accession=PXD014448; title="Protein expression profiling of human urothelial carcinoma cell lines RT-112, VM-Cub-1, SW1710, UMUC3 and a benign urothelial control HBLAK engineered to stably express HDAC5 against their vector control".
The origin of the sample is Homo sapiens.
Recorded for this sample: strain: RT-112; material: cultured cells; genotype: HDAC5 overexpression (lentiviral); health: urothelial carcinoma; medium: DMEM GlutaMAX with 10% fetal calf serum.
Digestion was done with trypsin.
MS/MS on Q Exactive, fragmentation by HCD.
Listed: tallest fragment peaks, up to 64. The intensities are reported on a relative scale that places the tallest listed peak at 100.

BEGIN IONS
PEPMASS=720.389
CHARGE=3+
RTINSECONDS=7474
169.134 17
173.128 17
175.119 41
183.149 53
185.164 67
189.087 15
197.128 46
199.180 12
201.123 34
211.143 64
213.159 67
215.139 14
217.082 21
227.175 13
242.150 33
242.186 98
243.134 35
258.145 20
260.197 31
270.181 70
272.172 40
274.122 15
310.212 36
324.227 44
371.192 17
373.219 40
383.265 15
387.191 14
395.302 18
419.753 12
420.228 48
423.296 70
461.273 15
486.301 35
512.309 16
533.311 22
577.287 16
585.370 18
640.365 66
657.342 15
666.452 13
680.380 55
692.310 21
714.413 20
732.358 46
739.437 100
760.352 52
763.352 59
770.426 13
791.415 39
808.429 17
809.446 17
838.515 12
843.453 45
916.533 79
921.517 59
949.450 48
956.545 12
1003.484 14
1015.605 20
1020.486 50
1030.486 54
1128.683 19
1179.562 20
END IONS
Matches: {"(cam)-LVLEQVVTSIASVADTAEEK": "fair, 70%", "none of these": "speculative, 30%"}
Neutral mass: 2158.145 Da
Annotation: b6 at 739.437 | a2 at 242.186 | b2 at 270.181 | b5 at 640.365 | y7 at 763.352 | y10 at 1020.486 | y9 at 949.450 | y6 at 692.310 | y2-H2O at 258.145 | internal LEQ at 371.192 | b4 at 512.309 | y5 at 577.287 | b3 at 383.265 | y3-H2O at 387.191 | b7 at 838.515